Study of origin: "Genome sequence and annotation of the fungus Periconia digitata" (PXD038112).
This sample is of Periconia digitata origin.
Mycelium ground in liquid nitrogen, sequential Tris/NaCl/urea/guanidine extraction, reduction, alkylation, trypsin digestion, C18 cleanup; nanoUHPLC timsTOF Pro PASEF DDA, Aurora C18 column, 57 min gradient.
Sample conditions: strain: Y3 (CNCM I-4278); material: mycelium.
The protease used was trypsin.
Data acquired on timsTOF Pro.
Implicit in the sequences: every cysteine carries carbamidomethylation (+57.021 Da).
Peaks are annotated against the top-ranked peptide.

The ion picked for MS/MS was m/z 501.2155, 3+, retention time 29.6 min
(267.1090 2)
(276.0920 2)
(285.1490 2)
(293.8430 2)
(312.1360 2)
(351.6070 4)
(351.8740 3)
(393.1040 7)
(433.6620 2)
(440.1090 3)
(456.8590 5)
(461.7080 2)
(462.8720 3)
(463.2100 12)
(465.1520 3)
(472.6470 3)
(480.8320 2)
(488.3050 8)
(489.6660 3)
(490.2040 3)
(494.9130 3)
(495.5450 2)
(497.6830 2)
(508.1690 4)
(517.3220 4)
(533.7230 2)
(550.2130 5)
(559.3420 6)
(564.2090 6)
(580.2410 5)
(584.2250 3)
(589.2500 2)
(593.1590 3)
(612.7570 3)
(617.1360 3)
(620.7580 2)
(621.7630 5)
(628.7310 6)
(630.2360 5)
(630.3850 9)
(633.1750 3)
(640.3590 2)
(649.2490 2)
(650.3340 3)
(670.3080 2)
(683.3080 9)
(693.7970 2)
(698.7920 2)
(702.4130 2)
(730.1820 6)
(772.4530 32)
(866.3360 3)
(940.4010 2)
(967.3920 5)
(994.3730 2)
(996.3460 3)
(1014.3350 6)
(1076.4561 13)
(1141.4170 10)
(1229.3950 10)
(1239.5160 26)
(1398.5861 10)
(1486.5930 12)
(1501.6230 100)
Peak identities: no ion series assigned
Best hit: no confident match
Precursor neutral mass: 1500.625 Da